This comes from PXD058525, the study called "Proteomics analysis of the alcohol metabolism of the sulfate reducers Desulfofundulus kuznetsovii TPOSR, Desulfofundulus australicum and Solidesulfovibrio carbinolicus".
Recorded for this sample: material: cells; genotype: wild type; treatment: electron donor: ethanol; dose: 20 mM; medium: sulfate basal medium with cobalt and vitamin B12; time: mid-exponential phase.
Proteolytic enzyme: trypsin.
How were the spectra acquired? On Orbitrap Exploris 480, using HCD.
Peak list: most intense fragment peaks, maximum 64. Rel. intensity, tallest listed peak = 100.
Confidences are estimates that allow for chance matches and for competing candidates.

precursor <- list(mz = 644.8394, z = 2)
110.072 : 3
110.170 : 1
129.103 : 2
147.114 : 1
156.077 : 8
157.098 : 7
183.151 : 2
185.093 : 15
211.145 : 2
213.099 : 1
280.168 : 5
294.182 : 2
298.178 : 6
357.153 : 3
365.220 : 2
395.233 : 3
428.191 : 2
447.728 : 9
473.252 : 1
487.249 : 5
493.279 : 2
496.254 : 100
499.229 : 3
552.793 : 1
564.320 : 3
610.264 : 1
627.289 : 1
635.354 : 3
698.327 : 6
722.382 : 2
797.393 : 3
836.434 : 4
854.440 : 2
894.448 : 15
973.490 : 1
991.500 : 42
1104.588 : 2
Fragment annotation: 110.072: imm H, 156.077: y1, 157.098: a2, 183.151: internal PI-CO, 185.093: b2, 211.145: internal PI, 213.099: y2, 280.168: b3-H2O, 294.182: internal PPV, 298.178: b3, 357.153: y4, 365.220: internal PPVA, 395.233: b4, 428.191: y5, 447.728: y10++, 487.249: y11-H2O++, 493.279: internal PPVAQ, 496.254: y11++, 499.229: y6, 552.793: y12++, 564.320: internal PPVAQA, 610.264: y7-NH3, 627.289: y7, 698.327: y8, 797.393: y9, 894.448: y10, 973.490: y11-H2O, 991.500: y11, 1104.588: y12
Best candidate: SPIPPVAQAASGGH (very strong, 99%)
Modified residues: none
Theoretical neutral mass: 1287.6571 Da
Bonds covered: 11 of 13